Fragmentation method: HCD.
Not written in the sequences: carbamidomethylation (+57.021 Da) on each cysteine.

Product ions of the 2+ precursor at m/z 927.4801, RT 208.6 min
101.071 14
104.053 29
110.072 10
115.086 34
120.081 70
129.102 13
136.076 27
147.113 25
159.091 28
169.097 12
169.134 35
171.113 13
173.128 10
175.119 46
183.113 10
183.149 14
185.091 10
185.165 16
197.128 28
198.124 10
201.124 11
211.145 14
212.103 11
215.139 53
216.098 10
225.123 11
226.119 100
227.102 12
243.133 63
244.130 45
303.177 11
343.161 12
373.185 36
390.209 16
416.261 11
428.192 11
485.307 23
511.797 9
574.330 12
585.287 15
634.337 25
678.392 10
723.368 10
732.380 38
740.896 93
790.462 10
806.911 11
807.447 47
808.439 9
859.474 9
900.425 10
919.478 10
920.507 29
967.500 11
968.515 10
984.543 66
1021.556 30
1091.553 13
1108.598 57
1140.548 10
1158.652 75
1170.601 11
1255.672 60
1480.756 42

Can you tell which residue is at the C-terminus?
Arginine (R)

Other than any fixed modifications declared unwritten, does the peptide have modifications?
No modification to report.

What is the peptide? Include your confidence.
ELMPQFSTIEYVIQR (almost certain)

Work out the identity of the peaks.
- internal PQ, 226.119
- y12 2+, 740.896
- immonium F, 120.081
- b2, 243.133
- y10, 1255.672
- y9, 1108.598
- a2, 215.139
- y6, 807.447
- y1, 175.119
- y12, 1480.756
- y12-NH3 2+, 732.380
- internal PQF, 373.185
- y8, 1021.556
- y7, 920.507
- immonium M, 104.053
- immonium Y, 136.076
- immonium Q, 101.071
- y9-NH3, 1091.553
- y3, 416.261
- y2, 303.177
- b2-H2O, 225.123
- internal PQ-CO, 198.124
- y5, 678.392

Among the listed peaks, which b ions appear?
b2.

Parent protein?
Protein transport protein Sec23B (SEC23B, Q15437), residues 109 to 123.